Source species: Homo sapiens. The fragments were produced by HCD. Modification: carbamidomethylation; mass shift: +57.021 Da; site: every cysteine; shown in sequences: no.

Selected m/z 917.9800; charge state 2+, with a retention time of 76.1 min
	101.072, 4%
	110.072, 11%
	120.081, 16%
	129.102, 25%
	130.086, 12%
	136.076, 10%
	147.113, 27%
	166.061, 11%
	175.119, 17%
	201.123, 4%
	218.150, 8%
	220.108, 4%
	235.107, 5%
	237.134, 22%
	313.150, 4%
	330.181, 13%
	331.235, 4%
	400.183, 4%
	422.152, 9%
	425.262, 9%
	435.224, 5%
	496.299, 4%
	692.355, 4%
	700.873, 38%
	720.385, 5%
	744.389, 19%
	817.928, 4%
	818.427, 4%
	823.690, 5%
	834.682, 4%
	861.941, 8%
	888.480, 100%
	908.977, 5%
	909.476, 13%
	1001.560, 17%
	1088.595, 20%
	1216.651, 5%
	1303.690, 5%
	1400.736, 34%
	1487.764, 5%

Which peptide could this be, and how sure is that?
LSFSPSQSLPASHAHLR (prob. 0.99)

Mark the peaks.
imm. Q = 101.072; imm. H = 110.072; imm. F = 120.081; y1 = 175.119; b2 = 201.123; internal-SF = 235.107; internal-PSQ = 313.150; b3-H2O = 330.181; internal-SPSQ = 400.183; y3 = 425.262; b4 = 435.224; y4 = 496.299; y13-NH3++ = 692.355; y13++ = 700.873; y6 = 720.385; y14++ = 744.389; y15++ = 817.928; y15++ iso1 = 818.427; y8 = 888.480; precursor-H2O++ = 908.977; precursor-NH3++ = 909.476; y9 = 1001.560; y10 = 1088.595; y11 = 1216.651; y12 = 1303.690; y13 = 1400.736; y14 = 1487.764

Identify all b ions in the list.
b2 and b4.